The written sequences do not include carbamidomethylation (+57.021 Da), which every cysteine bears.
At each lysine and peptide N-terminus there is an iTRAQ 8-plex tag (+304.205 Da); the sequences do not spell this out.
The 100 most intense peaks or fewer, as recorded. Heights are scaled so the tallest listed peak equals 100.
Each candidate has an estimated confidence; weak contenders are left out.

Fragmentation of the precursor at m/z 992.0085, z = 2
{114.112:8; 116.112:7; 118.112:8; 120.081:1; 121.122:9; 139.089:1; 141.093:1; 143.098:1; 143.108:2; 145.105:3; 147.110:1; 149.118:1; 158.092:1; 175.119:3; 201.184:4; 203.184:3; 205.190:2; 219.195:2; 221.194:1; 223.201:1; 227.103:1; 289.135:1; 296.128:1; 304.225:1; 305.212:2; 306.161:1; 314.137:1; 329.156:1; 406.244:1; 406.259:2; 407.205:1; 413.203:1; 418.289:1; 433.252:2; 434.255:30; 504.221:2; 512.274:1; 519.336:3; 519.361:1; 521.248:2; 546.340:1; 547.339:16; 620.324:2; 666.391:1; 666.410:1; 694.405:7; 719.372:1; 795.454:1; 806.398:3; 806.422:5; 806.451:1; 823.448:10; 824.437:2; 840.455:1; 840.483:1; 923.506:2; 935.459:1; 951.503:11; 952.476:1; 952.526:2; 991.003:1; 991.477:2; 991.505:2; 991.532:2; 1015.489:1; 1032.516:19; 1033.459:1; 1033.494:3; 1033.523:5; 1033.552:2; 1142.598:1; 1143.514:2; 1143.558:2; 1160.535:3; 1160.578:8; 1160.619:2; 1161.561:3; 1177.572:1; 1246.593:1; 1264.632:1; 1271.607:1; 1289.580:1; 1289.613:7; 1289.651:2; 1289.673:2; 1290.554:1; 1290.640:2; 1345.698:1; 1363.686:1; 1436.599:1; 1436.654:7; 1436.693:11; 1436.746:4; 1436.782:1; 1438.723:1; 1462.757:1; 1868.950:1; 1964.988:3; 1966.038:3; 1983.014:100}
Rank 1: EIFEQPESVVNTMR
Chance of being right: 99%
Formula: C79[13C]7H139N22[15N]O28S
Precursor mass error: -3.1 ppm
Intensity explained: 75%
Source protein: glutamine--fructose-6-phosphate transaminase (isomerizing) (GFPT1, A0ABI7ZBA2)
Position in protein: 356-369
Precursor neutral mass: 1982.002 Da
Order not shown by the fragments: none
Peaks accounted for: 114.112 tag reporter; 116.112 tag reporter; 118.112 tag reporter; 121.122 tag reporter; 158.092 y1-NH3; 175.119 y1; 227.103 internal-PE; 289.135 y2-NH3; 305.212 tag ion; 306.161 y2; 314.137 internal-PES; 406.259 a1; 407.205 y3; 413.203 internal-PESV; 434.255 b1; 504.221 y4-NH3; 512.274 internal-PESVV; 519.336 a2; 521.248 y4; 547.339 b2; 620.324 y5; 666.410 a3; 694.405 b3; 719.372 y6; 795.454 a4; 806.422 y7; 823.448 b4; 935.459 y8; 951.503 b5; 1015.489 y9-NH3; 1032.516 y9; 1033.523 y9 M+1; 1143.558 y10-NH3; 1160.578 y10; 1264.632 b8; 1271.607 y11-H2O; 1289.613 y11; 1345.698 b9-H2O; 1363.686 b9; 1436.693 y12; 1462.757 b10; 1983.014 parent

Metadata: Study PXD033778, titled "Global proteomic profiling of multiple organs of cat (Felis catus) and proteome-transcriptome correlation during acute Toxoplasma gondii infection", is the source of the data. This sample is of Felis catus origin. Recorded for this sample: time: 7 days post-infection. Proteins were proteolysed with trypsin. Analysis was carried out on TripleTOF 5600.